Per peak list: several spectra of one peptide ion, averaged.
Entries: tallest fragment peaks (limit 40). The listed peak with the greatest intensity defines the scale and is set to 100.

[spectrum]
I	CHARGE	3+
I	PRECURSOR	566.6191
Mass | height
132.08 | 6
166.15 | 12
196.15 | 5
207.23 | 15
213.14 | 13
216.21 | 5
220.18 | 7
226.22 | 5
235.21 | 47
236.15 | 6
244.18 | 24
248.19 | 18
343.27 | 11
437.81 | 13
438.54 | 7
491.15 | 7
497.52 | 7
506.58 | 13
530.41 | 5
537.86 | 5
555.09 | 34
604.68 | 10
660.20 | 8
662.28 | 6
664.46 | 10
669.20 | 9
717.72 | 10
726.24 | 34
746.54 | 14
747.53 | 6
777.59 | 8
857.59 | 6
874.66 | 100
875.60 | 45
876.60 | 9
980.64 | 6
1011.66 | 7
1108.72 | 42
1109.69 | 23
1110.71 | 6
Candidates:
1) SC[Carbamidomethyl]NEVPHPLYRPTK - 99%
Explained intensity: 65% | Bond coverage: 8 of 13
Ion assignments: 664.46 y5 | 777.59 y6 | 874.66 y7 | 437.81 y7++ | 1011.66 y8 | 506.58 y8++ | 1108.72 y9 | 555.09 y9++ | 604.68 y10++ | 669.20 y11++ | 537.86 y13+++ | 491.15 b4 | 857.59 y7-NH3 | 497.52 y8-H2O++ | 660.20 y11-H2O++ | 220.18 a2 | 248.19 b2 or y2 | 726.24 y12++ or b12++ | 875.60 y7 13C | 1109.69 y9 13C

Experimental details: Material from Zea mays was analysed. Fragmentation used: HCD. Low-resolution MS/MS; allow 0.5 m/z on fragment masses.